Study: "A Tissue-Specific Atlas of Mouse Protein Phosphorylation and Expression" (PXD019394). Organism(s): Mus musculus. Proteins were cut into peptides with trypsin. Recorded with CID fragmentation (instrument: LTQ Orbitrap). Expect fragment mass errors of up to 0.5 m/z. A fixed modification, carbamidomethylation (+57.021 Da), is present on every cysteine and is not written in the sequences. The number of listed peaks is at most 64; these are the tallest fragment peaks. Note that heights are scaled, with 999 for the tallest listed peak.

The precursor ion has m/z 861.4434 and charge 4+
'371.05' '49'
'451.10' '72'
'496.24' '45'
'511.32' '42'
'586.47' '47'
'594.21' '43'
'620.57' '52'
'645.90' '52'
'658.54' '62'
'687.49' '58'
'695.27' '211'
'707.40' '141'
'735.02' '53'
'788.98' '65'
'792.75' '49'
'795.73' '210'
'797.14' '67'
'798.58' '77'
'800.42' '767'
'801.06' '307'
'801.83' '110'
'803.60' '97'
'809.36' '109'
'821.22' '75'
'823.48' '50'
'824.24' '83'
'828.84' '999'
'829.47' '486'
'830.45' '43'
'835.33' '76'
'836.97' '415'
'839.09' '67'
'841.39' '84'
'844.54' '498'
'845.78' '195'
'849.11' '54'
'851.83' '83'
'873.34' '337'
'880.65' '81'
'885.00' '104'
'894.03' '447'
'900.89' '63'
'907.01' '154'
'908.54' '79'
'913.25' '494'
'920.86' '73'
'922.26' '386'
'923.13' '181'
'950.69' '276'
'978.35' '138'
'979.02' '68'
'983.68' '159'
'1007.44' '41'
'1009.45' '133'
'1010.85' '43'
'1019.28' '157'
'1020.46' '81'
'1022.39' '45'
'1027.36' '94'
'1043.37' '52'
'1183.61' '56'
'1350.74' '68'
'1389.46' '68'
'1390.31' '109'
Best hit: VGGPLAVLGPS[Phospho]RSSEDLAGPLPSSVPSSTTSSKPK (0.35) / VGGPLAVLGPSRS[Phospho]SEDLAGPLPSSVPSSTTSSKPK (0.30) / VGGPLAVLGPSRSS[Phospho]EDLAGPLPSSVPSSTTSSKPK (0.25)
Localization is not certain.
Assigned peaks for the leading candidate:
b7 594.21
b15-H3PO4 2+ or y14 2+ 695.27
b8 707.40
y16 2+ 800.42
b17-H3PO4 2+ 809.36
y17 2+ 828.84
y8 835.33
precursor-H3PO4 4+ 836.97
b18-H3PO4 2+ 844.54
b19-H3PO4 2+ 873.34
b18-H2O 2+ 885.00
b18 2+ 894.03
b19-H2O 2+ or y27 3+ 913.25
y19 2+ 920.86
y9 or b19 2+ 922.26
y28 3+ or y29-H3PO4 3+ 950.69
y20 2+ or b21-H3PO4 2+ 978.35
y29 3+ 983.68
y10 1019.28
y10 iso1 1020.46
b21 2+ or b22-H3PO4 2+ 1027.36